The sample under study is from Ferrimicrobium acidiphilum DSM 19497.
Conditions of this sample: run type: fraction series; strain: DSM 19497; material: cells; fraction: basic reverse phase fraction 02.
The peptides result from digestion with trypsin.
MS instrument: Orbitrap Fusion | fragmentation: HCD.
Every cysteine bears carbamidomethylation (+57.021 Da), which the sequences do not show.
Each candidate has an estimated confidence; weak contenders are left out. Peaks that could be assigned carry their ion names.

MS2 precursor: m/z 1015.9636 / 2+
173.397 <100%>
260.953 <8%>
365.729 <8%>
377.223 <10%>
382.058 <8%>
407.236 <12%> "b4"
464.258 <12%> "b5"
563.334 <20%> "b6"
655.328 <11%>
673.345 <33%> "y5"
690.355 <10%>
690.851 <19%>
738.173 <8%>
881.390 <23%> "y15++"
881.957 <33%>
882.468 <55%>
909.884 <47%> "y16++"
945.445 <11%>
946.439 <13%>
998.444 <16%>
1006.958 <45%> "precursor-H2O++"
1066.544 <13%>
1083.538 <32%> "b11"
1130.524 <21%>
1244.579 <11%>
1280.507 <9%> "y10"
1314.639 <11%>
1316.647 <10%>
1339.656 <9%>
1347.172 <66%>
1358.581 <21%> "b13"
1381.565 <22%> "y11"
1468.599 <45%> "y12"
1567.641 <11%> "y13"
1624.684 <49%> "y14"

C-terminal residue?
Arginine, R.

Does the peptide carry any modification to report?
The answer is no.

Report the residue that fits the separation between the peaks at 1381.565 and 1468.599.
gap=87.034; residue=serine (S); residue mass=87.032

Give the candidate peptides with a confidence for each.
LVGHGVSTCATCDGFFFR (prob. 0.99)

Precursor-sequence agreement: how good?
Compared with the calculated m/z (1015.9642), the error amounts to -0.6 ppm.

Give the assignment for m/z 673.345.
For m/z 673.345, the assignment is y5: the last 5 residues (GFFFR), charge 1+.

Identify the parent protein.
Thioredoxin reductase (trxB, A0A0D8FW26), residues 137 to 154.

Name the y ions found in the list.
y5, y10, y11, y12, y13, y14, y15 and y16.